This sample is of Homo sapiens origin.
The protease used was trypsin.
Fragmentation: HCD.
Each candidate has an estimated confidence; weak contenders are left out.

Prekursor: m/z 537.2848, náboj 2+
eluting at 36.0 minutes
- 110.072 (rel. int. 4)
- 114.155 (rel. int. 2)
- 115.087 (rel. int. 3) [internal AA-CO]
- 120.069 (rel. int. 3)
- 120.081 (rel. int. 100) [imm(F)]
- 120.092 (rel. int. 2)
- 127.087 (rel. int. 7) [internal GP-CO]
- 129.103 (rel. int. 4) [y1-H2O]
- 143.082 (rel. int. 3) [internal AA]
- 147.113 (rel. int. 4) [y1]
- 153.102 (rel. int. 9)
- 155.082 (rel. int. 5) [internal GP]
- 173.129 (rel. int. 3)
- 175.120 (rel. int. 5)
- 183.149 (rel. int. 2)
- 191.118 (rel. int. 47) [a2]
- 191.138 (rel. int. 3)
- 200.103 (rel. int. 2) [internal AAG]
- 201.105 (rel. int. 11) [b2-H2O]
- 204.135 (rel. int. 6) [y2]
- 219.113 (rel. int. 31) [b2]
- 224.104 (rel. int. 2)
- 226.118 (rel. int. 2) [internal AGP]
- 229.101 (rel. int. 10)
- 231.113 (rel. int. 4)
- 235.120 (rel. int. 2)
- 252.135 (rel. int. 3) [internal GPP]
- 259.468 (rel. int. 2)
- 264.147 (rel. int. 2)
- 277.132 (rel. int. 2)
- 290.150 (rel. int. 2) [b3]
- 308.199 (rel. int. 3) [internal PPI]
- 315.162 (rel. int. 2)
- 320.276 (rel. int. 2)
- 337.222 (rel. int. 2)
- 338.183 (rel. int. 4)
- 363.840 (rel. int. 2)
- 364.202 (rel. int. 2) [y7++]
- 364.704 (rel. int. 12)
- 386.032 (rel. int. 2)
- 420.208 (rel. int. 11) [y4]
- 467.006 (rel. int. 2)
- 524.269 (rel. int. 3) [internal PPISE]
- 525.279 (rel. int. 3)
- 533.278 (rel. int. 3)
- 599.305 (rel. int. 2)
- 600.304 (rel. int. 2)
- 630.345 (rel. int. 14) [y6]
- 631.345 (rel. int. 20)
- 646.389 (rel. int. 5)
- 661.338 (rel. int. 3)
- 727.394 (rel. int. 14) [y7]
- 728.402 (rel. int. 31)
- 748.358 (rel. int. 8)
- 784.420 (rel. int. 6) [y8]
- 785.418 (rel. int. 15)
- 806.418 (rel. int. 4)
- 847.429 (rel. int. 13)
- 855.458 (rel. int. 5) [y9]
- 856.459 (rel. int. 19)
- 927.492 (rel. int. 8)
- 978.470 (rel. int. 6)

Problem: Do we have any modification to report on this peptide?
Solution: No, none to report.

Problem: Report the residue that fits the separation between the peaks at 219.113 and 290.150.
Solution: Observed difference: 71.037. Matching residue: alanine (A). Residue mass: 71.037.

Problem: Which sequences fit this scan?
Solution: FAAGPPISEGK - almost certain

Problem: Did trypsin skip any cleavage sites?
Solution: No, none.

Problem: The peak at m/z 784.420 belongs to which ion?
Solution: m/z 784.420 represents y8, namely the last 8 residues (GPPISEGK), charge 1+.

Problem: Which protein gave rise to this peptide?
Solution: Corneodesmosin (CDSN, Q15517), residues 339 to 349.

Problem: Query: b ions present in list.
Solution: b2 and b3.